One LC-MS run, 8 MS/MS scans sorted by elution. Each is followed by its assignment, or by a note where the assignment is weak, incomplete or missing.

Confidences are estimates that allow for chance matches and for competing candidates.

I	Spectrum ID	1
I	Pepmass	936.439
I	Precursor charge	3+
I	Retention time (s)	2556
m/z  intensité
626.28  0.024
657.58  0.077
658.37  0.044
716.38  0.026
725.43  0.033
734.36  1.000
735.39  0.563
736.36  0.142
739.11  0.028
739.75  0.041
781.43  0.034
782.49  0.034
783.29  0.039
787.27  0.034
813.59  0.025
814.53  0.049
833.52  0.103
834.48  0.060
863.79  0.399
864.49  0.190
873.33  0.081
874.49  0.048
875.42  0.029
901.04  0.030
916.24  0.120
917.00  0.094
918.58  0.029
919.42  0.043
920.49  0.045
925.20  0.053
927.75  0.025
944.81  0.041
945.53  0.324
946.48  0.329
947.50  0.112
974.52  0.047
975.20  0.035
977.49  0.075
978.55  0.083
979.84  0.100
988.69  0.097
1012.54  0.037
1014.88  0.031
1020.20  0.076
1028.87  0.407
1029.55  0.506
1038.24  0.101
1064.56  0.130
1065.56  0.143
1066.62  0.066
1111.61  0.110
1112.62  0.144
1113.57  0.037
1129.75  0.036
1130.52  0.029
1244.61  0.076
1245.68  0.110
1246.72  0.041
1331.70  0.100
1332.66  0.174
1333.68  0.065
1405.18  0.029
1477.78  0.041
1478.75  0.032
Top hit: [+229.1629]-SPS[+27.9949]EESAPTTSPESVSGSVPSSGSSGR
Estimated confidence: 45%
Alternatives: [+229.1629]-S[+27.9949]PSEESAPTTSPESVSGSVPSSGSSGR (40%); anything else (15%)
Protein match: UV excision repair protein RAD23 homolog A (RAD23A, P54725)
Protein's organism: Homo sapiens
What each peak is, taking the likeliest candidate:
* 716.38 = y8-18
* 734.36 = y8
* 735.39 = y8 13C
* 739.11 = y16(2+)
* 833.52 = y9
* 834.48 = y9 13C
* 863.79 = b15-18(2+)
* 916.24 = b16(2+)
* 920.49 = y10
* 945.53 = b7
* 977.49 = y11
* 1028.87 = b19-18(2+)
* 1064.56 = y12
* 1129.75 = b21(2+)
* 1244.61 = b10
* 1331.70 = b11

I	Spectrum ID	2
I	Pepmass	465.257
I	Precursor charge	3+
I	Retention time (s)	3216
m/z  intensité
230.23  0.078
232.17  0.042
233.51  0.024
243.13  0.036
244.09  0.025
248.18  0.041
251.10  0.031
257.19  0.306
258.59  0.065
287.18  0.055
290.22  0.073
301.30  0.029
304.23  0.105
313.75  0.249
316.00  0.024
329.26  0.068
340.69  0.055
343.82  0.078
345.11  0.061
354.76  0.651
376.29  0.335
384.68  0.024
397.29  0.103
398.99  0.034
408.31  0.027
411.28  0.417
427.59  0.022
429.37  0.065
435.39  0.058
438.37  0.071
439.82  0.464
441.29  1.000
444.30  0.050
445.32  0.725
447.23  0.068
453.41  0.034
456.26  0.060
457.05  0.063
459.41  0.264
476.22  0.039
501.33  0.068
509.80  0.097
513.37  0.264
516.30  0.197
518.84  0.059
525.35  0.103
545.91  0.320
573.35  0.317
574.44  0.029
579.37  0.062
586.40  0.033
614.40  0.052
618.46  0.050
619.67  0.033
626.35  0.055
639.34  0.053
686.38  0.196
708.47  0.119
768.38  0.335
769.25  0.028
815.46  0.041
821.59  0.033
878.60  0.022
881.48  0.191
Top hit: [+229.1629]-N[+0.9840]MYELHK[+229.1629]
Estimated confidence: 99%
Protein match: Eukaryotic translation initiation factor 3 subunit F (EIF3F, O00303)
Protein's organism: Homo sapiens
What each peak is:
* 257.19 = y2(2+)
* 313.75 = y3(2+)
* 376.29 = y1
* 441.29 = b5(2+)
* 476.22 = b2
* 509.80 = b6(2+)
* 513.37 = y2
* 516.30 = y6-18(2+)
* 525.35 = y6(2+)
* 626.35 = y3
* 639.34 = b3
* 768.38 = b4
* 769.25 = b4 13C
* 881.48 = b5

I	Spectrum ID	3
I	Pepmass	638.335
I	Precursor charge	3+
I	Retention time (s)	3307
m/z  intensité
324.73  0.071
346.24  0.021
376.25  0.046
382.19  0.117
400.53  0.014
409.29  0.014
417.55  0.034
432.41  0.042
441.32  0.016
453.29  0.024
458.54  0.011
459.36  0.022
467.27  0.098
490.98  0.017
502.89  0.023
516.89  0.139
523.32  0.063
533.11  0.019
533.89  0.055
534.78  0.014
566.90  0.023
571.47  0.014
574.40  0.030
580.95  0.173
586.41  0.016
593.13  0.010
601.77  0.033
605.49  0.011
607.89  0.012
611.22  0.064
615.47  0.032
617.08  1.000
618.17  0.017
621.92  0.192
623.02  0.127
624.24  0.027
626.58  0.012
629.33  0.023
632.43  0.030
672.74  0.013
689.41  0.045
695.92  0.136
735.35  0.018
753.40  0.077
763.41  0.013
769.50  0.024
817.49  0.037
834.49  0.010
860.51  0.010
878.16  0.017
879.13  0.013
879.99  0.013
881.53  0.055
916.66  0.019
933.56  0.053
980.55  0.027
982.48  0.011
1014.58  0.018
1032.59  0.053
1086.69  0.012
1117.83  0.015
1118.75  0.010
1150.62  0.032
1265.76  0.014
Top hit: [+229.1629]-RFDDAVVQS[+27.9949]DM[+15.9949]K[+229.1629]
Estimated confidence: 85%
Alternatives: anything else (15%)
Protein match: Heat shock cognate 71 kDa protein (HSPA8, P11142)
Protein's organism: Homo sapiens
What each peak is:
* 324.73 = b3(2+)
* 376.25 = y1
* 382.19 = b4(2+)
* 467.27 = b6(2+)
* 516.89 = b7(2+)
* 523.32 = y2
* 566.90 = y8-18(2+)
* 580.95 = b8(2+)
* 629.33 = b9-18(2+)
* 632.43 = prec-18(3+)
* 695.92 = b10(2+)
* 753.40 = y4
* 769.50 = b11(2+)
* 817.49 = b5-17
* 881.53 = y5
* 933.56 = b6
* 980.55 = y6
* 1032.59 = b7
* 1150.62 = y8

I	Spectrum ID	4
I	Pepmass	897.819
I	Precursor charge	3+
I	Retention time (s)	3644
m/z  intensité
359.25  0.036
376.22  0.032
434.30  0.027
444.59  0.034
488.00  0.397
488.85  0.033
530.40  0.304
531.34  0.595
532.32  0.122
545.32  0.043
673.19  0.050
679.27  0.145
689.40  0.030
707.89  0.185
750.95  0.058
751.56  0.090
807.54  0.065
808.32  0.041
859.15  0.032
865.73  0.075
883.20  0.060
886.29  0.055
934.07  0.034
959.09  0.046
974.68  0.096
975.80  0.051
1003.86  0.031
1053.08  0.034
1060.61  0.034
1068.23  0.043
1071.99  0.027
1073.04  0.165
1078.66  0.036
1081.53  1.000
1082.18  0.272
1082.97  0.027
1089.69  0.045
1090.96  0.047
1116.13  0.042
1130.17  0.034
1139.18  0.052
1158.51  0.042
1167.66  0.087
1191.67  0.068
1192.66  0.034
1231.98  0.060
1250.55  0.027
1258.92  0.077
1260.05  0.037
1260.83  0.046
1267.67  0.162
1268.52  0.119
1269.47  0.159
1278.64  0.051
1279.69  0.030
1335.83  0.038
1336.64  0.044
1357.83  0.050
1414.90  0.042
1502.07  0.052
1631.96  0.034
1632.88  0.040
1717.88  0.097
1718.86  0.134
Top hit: [+229.1629]-EGN[+0.9840]GTSNSTLSGPGLDSK[+229.1629]PGK[+229.1629]
Estimated confidence: 80%
Alternatives: [+229.1629]-EGNGTSN[+0.9840]STLSGPGLDSK[+229.1629]PGK[+229.1629] (10%); anything else (10%)
Protein match: Mediator of RNA polymerase II transcription subunit 1 (MED1, Q15648)
Protein's organism: Homo sapiens
What each peak is, taking the likeliest candidate:
* 359.25 = b1
* 376.22 = y1
* 488.00 = y5(2+)
* 530.40 = y3
* 531.34 = b3
* 532.32 = b3 13C
* 679.27 = y9(2+)
* 689.40 = b5
* 707.89 = b13-18(2+) or y10(2+)
* 750.95 = y11(2+)
* 807.54 = y12(2+)
* 974.68 = y5
* 975.80 = y5 13C
* 1060.61 = b9-18
* 1078.66 = b9
* 1081.53 = b18(2+) or y18(2+)
* 1089.69 = y6
* 1191.67 = b10
* 1192.66 = b10 13C
* 1278.64 = b11
* 1279.69 = b11 13C
* 1335.83 = b12
* 1717.88 = b16

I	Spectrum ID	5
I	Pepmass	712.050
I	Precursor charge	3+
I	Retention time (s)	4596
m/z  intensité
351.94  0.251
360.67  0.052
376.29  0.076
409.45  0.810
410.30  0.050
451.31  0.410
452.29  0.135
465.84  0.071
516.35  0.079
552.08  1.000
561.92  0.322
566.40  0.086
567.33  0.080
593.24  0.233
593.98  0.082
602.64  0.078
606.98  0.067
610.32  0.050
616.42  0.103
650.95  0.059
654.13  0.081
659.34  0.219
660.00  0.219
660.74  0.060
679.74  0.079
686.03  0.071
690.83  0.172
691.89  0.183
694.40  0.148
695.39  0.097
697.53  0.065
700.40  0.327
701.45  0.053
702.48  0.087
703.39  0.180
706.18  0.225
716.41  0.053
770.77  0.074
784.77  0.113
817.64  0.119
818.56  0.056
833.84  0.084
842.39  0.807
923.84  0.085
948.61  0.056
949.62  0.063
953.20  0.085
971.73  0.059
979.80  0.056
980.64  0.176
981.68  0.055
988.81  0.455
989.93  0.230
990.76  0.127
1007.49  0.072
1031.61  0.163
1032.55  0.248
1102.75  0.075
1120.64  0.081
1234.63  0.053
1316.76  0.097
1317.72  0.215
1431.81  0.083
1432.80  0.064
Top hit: [+229.1629]-K[+229.1629]DDLGDTNLHDYLR as its M+1 isotope
Estimated confidence: 95%
Alternatives: [+229.1629]-K[+229.1629]DDLGDTN[+0.9840]LHDYLR (5%)
Protein match: GTPase IMAP family member 4 (GIMAP4, Q9NUV9)
Protein's organism: Homo sapiens
What each peak is, taking the likeliest candidate:
* 351.94 = b2(2+)
* 409.45 = b3(2+)
* 451.31 = y3
* 452.29 = y3 13C
* 552.08 = b6(2+)
* 561.92 = b11(3+)
* 566.40 = y4
* 616.42 = b12(3+)
* 702.48 = b2
* 703.39 = y5
* 784.77 = b10(2+)
* 817.64 = b3
* 818.56 = b3 13C
* 842.39 = b11(2+)
* 923.84 = b12(2+)
* 1031.61 = y8
* 1102.75 = b6
* 1316.76 = y11
* 1317.72 = b8
* 1431.81 = y12
* 1432.80 = y12 13C

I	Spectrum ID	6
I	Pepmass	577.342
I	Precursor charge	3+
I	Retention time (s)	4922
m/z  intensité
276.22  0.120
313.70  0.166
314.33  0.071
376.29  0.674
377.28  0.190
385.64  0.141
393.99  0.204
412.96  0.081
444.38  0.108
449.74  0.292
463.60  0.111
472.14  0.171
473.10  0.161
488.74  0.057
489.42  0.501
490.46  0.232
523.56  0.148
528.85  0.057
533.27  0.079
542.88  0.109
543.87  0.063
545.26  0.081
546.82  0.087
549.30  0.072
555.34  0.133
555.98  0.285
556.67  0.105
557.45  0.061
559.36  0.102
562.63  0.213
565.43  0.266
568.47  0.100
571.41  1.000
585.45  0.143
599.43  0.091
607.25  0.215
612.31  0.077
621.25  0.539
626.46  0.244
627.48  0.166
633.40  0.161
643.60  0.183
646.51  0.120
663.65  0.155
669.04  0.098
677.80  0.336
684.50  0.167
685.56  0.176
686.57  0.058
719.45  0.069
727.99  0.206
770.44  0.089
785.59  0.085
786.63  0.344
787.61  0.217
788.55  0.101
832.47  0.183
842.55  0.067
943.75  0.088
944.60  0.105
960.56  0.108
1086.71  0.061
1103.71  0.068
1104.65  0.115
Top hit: [+229.1629]-EILVTGTC[+57.0215]HLK[+229.1629] as its M+1 isotope
Estimated confidence: 99%
Protein match: SRR1-like protein (SRRD, Q9UH36)
Protein's organism: Homo sapiens
What each peak is:
* 376.29 = y1
* 377.28 = y1 13C
* 412.96 = b6-18(2+)
* 444.38 = a2 or y5(2+)
* 489.42 = y2
* 523.56 = y7(2+)
* 571.41 = prec-18(3+)
* 585.45 = b3
* 621.25 = b9(2+)
* 626.46 = y3
* 677.80 = b10(2+)
* 684.50 = b4
* 785.59 = b5
* 786.63 = y4
* 787.61 = y4 13C
* 842.55 = b6
* 943.75 = b7
* 944.60 = y6
* 1103.71 = b8

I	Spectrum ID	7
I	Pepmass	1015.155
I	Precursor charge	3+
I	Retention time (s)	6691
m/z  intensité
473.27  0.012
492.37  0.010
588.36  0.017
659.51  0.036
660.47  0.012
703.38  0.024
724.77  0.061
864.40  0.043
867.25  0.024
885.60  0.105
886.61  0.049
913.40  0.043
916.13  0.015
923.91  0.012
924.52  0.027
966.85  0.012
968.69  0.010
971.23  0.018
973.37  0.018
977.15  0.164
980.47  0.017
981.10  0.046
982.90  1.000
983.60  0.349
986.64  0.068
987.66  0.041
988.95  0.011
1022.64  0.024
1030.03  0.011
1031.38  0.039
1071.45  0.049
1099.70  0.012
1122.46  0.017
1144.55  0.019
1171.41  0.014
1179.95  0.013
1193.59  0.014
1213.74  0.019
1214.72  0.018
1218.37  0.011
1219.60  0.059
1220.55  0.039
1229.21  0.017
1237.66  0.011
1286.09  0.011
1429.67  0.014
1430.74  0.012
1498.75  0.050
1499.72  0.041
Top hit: [+229.1629]-QDDDLNC[+57.0215]EPLS[+79.9663]PHNITPEPVSK[+229.1629]
Estimated confidence: 98%
Protein match: Activating transcription factor 7-interacting protein 1 (ATF7IP, Q6VMQ6)
Protein's organism: Homo sapiens
What each peak is:
* 659.51 = y4
* 660.47 = y4 13C
* 703.38 = b4
* 724.77 = y11(2+)
* 867.25 = b13-98(2+)
* 885.60 = y6
* 886.61 = y6 13C
* 977.15 = y15(2+)
* 982.90 = prec-98(3+)
* 986.64 = y7
* 987.66 = y7 13C
* 1031.38 = b16-98(2+)
* 1219.60 = b8
* 1220.55 = b8 13C
* 1498.75 = b11-98
* 1499.72 = b11-98 13C

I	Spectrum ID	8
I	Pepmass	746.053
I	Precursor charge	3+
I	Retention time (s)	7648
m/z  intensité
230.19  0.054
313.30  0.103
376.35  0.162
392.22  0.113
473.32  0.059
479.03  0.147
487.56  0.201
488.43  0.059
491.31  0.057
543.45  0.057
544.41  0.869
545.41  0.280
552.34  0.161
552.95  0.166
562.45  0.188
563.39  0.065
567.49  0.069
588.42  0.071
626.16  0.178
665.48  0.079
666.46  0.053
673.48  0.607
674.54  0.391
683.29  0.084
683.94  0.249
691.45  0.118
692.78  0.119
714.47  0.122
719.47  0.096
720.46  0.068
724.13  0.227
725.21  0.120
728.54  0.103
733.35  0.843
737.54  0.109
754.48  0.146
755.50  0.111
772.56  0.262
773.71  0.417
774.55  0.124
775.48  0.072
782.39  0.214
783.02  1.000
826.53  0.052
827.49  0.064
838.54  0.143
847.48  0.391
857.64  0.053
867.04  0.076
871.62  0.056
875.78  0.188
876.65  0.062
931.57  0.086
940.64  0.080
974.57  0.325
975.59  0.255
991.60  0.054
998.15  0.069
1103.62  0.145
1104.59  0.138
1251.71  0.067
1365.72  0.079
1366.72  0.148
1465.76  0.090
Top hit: not identified

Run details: Sample organism: Homo sapiens. The sample: run type: fraction series; strain: Jurkat; material: cells; health: T-cell acute lymphoblastic leukemia cell line; time: 4 hours; tmt channels: vehicle (DMSO) x3, ALV1 1 µM, ALV2 1 µM; fraction: 14. The peptides come from proteins digested with trypsin. The peptide ions were fragmented by CID; the mass spectrometer was Orbitrap Fusion Lumos. Expect fragment mass errors of up to 0.5 m/z.